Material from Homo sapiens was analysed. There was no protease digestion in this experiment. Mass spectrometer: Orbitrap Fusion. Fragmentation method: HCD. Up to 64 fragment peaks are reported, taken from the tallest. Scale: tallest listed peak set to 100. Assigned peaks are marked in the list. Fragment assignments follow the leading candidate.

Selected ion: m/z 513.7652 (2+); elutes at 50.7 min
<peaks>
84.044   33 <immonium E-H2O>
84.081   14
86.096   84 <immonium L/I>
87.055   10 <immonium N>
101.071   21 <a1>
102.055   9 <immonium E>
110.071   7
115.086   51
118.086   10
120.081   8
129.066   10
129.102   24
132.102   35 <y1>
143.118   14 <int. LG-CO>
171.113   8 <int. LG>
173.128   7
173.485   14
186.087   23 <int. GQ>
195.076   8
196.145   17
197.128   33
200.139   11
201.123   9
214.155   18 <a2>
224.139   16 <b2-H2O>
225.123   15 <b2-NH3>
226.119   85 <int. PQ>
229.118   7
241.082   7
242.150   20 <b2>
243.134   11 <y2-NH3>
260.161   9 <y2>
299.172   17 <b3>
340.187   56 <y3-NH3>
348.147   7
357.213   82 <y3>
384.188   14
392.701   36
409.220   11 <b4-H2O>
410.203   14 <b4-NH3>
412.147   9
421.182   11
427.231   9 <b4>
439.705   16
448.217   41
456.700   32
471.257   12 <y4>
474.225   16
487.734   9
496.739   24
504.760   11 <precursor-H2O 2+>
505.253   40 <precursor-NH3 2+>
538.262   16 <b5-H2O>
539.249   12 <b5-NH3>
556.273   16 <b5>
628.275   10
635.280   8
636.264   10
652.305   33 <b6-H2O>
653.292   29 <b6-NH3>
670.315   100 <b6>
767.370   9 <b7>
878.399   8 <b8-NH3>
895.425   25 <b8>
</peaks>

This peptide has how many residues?
Peptide length = 9 residues.

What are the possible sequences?
#1 QLGQENPQL, almost certain

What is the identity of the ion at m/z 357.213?
Peak at m/z 357.213, assigned y3: the last 3 residues (PQL), charge 1+.

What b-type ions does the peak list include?
b2, b3, b4, b5, b6, b7 and b8.

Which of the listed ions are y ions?
y1, y2, y3 and y4.

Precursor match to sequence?
Calculated m/z 513.7644 implies an error of +1.6 ppm.